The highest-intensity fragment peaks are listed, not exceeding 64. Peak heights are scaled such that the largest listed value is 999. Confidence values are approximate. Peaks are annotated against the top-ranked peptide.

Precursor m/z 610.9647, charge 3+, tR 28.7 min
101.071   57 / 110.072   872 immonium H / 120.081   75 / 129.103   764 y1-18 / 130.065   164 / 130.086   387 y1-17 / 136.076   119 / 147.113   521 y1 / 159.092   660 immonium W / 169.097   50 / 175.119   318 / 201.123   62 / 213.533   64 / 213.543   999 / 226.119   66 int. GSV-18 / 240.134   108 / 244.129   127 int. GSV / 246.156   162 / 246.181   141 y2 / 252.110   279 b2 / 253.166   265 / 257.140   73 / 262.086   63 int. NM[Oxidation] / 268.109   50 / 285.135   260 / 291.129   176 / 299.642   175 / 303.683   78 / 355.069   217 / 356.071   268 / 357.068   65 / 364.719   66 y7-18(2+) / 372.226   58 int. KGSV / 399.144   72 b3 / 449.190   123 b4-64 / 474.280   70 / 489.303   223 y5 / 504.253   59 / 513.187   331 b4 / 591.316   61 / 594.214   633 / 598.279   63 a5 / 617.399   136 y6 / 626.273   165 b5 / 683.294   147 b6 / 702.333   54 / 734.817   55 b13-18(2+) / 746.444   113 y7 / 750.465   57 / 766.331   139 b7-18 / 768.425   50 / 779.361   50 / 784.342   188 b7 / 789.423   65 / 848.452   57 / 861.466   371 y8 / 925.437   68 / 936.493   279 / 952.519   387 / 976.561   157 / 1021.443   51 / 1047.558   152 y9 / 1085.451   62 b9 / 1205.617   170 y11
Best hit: HNM[Oxidation]NIGTWDEKGSVVK
Conf.: confident, 99%
Chemical formula: C78H123N23O26S; Theoretical neutral mass: 1829.8730 Da; Explained intensity: 52%; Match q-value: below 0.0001; Source protein: YTH domain-containing family protein 3 (YTHDF3, Q7Z739); Residues: 272-287; Neutral mass: 1829.872 Da; Residues whose order the peaks leave open: H1-N2, G12-V14

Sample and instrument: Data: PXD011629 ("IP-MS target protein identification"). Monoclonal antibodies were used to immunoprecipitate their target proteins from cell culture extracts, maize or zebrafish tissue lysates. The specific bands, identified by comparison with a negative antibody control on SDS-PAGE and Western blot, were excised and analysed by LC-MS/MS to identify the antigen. Sample conditions: material: SDS-PAGE gel band of immunoprecipitate; treatment: immunoprecipitation with monoclonal antibody; extract: antibody pull-down, in-gel digest. Cleavage enzyme: trypsin. Precursor fragmentation: HCD.